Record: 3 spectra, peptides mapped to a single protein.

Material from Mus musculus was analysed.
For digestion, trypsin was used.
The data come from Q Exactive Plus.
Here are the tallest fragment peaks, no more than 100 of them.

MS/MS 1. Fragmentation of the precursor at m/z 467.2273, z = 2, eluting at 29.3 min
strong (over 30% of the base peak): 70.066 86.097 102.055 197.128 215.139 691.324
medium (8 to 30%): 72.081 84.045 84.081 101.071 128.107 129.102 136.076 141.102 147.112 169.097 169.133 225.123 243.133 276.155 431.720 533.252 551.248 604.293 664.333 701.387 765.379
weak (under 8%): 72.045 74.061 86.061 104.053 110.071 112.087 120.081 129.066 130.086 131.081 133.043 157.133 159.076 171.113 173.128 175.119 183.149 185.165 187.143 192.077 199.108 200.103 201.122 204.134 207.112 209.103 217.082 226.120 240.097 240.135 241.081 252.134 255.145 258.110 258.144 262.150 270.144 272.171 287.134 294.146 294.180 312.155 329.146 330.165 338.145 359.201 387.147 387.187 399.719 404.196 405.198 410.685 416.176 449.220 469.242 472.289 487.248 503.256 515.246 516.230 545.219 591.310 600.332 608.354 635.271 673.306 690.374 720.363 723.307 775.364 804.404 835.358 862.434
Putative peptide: (ac)-SLSAQEEK
Match confidence: highly likely
Identified fragments: 147.112: y1; 276.155: y2; 405.198: y3; 533.252: y4; 604.293: y5; 691.324: y6; 804.404: y7; 243.133: b2; 330.165: b3; 129.102: y1-18; 130.086: y1-17; 258.144: y2-18; 387.187: y3-18; 515.246: y4-18; 516.230: y4-17; 225.123: b2-18; 312.155: b3-18; 102.055: a1; 215.139: a2; 131.081: SA-28 internal; 159.076: SA internal; 173.128: LS-28 internal; 200.103: AQ internal; 201.122: LS internal; 240.097: QE-18 internal; 258.110: QE internal; 287.134: SAQ internal; 329.146: AQE internal; 387.147: QEE internal; 416.176: SAQE internal; 84.045: immonium E-18; 84.081: immonium K-17; 86.097: immonium L/I; 101.071: immonium Q

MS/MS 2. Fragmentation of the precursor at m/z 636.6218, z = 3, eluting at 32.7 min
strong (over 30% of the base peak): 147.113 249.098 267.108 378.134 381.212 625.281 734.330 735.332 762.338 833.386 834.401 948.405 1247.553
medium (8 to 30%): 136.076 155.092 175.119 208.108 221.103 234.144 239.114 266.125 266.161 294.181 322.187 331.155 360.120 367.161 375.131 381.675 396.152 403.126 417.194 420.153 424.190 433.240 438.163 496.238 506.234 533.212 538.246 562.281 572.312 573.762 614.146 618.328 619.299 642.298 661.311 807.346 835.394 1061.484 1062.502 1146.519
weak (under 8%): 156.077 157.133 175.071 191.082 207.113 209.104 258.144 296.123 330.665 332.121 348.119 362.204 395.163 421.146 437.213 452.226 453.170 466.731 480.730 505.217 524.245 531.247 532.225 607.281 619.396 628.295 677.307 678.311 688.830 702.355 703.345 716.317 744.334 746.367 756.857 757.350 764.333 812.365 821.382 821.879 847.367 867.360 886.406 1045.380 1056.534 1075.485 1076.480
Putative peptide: HQ(deam)EHKGEIDAHEDSFK
Match confidence: highly likely
Identified fragments: 147.113: y1; 294.181: y2; 381.212: y3; 496.238: y4; 625.281: y5; 762.338: y6; 381.675: y6^2; 833.386: y7; 417.194: y7^2; 948.405: y8; 1061.484: y9; 531.247: y9^2; 1247.553: y11; 756.857: y13^2; 821.382: y14^2; 267.108: b2; 396.152: b3; 533.212: b4; 661.311: b5; 331.155: b5^2; 847.367: b7; 424.190: b7^2; 480.730: b8^2; 1075.485: b9; 538.246: b9^2; 1146.519: b10; 573.762: b10^2; 642.298: b11^2; 764.333: b13^2; 607.281: y5-18; 744.334: y6-18; 812.365: y14-18^2; 249.098: b2-18; 378.134: b3-18; 239.114: a2; 505.217: a4; 209.104: AH internal; 266.161: HK internal; 437.213: IDAH internal; 452.226: EHKG internal; 453.170: DAHE internal; 524.245: Q(deam)EHK internal; 821.879: y14^2 13C; 1076.480: b9 13C

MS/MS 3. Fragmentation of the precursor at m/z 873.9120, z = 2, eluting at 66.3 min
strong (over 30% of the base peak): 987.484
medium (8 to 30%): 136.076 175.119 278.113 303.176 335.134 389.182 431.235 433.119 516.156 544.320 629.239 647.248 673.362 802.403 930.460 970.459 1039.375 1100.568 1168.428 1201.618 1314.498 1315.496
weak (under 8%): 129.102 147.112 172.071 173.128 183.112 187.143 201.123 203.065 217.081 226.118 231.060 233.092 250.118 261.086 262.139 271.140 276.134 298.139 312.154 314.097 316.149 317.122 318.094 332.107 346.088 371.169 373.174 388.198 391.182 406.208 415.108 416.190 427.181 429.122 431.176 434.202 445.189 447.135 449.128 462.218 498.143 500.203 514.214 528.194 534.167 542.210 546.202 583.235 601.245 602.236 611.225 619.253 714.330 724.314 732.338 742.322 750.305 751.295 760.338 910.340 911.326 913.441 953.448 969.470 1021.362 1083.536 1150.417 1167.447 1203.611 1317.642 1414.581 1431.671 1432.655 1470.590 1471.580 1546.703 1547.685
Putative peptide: LSDDN(deam)TIGQEEIQQR
Match confidence: almost certain
Identified fragments: 175.119: y1; 303.176: y2; 431.235: y3; 544.320: y4; 673.362: y5; 802.403: y6; 930.460: y7; 987.484: y8; 1100.568: y9; 1201.618: y10; 1431.671: y12; 1546.703: y13; 201.123: b2; 316.149: b3; 431.176: b4; 546.202: b5; 647.248: b6; 760.338: b7; 913.441: y7-17; 969.470: y8-18; 970.459: y8-17; 1083.536: y9-17; 183.112: b2-18; 298.139: b3-18; 528.194: b5-18; 629.239: b6-18; 742.322: b7-18; 173.128: a2; 619.253: a6; 732.338: a7; 203.065: SD internal; 217.081: N(deam)T internal; 231.060: DD internal; 314.097: DN(deam)T-18 internal; 318.094: SDD internal; 332.107: DN(deam)T internal; 346.088: DDN(deam) internal; 433.119: SDDN(deam) internal; 445.189: DN(deam)TI internal; 447.135: DDN(deam)T internal

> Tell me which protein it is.
Spectrin alpha chain, non-erythrocytic 1 (Sptan1, P16546).